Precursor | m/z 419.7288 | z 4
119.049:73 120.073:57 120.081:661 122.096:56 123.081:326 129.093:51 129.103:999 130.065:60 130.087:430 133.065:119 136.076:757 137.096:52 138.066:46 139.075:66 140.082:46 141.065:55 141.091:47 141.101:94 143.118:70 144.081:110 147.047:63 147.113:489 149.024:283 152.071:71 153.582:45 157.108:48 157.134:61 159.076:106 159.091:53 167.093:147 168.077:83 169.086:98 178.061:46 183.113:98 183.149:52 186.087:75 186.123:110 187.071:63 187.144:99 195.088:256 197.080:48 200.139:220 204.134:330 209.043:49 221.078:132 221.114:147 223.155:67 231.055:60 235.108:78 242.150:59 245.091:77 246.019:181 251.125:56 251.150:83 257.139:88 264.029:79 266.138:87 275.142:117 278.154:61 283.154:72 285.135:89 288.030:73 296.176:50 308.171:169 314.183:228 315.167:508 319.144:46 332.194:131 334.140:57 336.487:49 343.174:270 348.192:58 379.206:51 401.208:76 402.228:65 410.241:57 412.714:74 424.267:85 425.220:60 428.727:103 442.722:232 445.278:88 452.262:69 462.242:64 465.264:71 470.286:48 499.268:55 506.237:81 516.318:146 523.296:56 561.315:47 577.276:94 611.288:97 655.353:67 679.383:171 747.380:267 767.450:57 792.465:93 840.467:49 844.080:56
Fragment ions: y1-H2O at 129.103; y1-NH3 at 130.087; imm Y at 136.076; y1 at 147.113; a2 at 159.076; y2-H2O at 186.123; b2 at 187.071; y2 at 204.134; internal-ALG at 242.150; internal-LGH at 308.171; y3-H2O at 314.183; y3-NH3 at 315.167; y3 at 332.194; b3 at 343.174; internal-YAL at 348.192; b8^2 at 442.722; y4 at 445.278; y8^2 at 465.264; b9^2 at 499.268; b4 at 506.237; y5 at 516.318; b5 at 577.276; y6 at 679.383; b7 at 747.380; y7 at 792.465
Shortlist: {"DARYALGHIYALQGK": "99%"}
Modified residues: none
Matched intensity: 47%
Backbone bonds with an ion: 12 of 14
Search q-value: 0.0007
From protein: Putative Type IV pilus biogenesis/stability protein PilW (NITMOv2_3688, A0A0K2GGJ3)
Residues: 80-94

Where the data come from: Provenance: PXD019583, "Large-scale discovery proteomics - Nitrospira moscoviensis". Sample organism: Nitrospira moscoviensis. Experimental condition: strain: M-1; genome: NZ_CP011801.1; material: cells; medium: NOB mineral salts medium with nitrite; setting: membrane bioreactor, steady state; extract: membrane protein fraction (DDM solubilised). Protease used: trypsin. MS used: Q Exactive.